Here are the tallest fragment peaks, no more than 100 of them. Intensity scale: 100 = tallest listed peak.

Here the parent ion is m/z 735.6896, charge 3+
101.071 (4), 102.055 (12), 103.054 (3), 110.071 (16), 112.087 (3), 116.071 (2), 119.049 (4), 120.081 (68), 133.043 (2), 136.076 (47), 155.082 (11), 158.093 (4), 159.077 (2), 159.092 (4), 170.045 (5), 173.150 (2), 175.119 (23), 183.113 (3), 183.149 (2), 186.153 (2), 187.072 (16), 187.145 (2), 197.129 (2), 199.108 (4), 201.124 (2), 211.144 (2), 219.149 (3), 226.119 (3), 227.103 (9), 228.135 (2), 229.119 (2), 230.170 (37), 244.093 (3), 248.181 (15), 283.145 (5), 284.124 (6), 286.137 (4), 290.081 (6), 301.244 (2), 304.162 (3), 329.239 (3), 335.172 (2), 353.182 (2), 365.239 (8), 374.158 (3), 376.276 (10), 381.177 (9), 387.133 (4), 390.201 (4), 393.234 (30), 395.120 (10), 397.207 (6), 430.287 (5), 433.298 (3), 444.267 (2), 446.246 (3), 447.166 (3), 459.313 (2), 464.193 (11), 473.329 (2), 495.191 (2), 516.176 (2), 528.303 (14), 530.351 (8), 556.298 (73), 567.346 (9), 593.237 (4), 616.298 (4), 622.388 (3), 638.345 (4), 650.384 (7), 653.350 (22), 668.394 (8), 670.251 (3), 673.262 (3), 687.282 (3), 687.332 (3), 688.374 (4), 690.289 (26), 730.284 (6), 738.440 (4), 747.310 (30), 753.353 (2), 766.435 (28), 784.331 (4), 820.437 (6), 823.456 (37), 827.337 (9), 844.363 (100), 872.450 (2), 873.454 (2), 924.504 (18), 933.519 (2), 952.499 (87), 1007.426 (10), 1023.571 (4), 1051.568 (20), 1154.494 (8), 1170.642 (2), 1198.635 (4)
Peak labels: 175.119 = y1; 304.162 = y2; 464.193 = y3; 593.237 = y4; 690.289 = y5; 747.310 = y6; 374.158 = y6^2; 844.363 = y7; 1007.426 = y8; 1154.494 = y9; 393.234 = b1; 556.298 = b2; 653.350 = b3; 766.435 = b4; 823.456 = b5; 952.499 = b6; 1051.568 = b7; 1198.635 = b8; 158.093 = y1-17; 447.166 = y3-17; 673.262 = y5-17; 730.284 = y6-17; 827.337 = y7-17; 365.239 = a1; 528.303 = a2; 738.440 = a4; 924.504 = a6; 1023.571 = a7; 1170.642 = a8; 155.082 = internal-PG; 159.077 = internal-GE-28; 183.149 = internal-PL-28; 187.072 = internal-GE; 199.108 = internal-PE-28; 201.124 = internal-EV-28; 211.144 = internal-PL; 227.103 = internal-PE; 229.119 = internal-EV; 284.124 = internal-GPE; 290.081 = internal-EC[Carbamidomethyl]; 381.177 = internal-PGPE; 387.133 = internal-PEC[Carbamidomethyl]; 397.207 = internal-PLGE; 516.176 = internal-PEC[Carbamidomethyl]E; 670.251 = internal-PGPEC[Carbamidomethyl]E; 102.055 = immonium E; 112.087 = immonium R-17; 120.081 = immonium F; 133.043 = immonium C(cam); 136.076 = immonium Y; 230.170 = whole tag
Peptide candidates:
1. [TMT6plex]-YYPLGEVFYPGPEC[Carbamidomethyl]ER: 0.99
Mods: a TMT 6/10/11-plex tag on the N-terminus and carbamidomethylation on C14
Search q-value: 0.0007
Source protein: IgGFc-binding protein (FCGBP, Q9Y6R7)
Species: Homo sapiens
Order not shown by the fragments: none

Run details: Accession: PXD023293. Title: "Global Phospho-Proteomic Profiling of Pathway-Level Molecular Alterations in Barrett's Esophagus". The sample material stems from Homo sapiens. Conditions of this sample: material: esophageal biopsy; multiplexed: Barrett's esophagus, paired adjacent normal and non-Barrett's control biopsies. enzyme=trypsin. Acquisition instrument: Q Exactive HF-X. The peak lists were processed by MaxQuant, which moves fragments of known charge to their 1+ m/z.